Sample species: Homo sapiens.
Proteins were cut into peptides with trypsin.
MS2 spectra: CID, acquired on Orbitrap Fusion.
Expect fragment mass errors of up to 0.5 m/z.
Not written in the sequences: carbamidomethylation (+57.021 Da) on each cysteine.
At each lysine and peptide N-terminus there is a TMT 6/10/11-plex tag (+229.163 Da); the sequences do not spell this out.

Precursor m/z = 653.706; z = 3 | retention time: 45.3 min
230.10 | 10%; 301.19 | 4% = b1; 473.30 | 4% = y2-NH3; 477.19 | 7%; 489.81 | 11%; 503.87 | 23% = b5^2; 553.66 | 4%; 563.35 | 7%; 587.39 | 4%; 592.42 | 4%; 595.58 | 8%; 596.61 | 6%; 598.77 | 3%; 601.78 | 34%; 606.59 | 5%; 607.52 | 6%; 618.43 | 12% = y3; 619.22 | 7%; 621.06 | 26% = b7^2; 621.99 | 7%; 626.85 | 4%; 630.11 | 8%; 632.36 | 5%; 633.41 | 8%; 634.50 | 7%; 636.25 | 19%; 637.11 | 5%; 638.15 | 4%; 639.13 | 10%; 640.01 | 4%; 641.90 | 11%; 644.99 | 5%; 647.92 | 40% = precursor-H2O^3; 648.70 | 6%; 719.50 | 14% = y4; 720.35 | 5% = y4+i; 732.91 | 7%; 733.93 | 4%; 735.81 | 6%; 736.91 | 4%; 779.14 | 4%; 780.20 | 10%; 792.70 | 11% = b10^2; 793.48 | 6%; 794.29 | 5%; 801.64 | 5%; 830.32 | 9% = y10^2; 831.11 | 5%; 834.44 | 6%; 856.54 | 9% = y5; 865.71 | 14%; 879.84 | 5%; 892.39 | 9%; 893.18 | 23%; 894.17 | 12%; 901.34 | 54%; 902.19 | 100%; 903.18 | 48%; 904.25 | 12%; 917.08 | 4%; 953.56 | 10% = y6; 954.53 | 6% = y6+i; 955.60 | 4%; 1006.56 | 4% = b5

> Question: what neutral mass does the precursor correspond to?
Evaluating 3 × (m/z − 1.00728) gives 1958.096 Da.

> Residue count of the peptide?
Length: 11 residues.

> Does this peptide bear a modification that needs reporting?
Negative.

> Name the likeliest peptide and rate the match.
ATSCKPHTQNK, 0.99

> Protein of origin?
Zinc finger MYM-type protein 4 (ZMYM4, Q5VZL5), residues 956 to 966.

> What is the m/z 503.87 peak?
m/z 503.87 is assigned as b5^2, that is, the first 5 residues (ATSCK), charge 2+.

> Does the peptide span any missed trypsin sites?
No missed sites.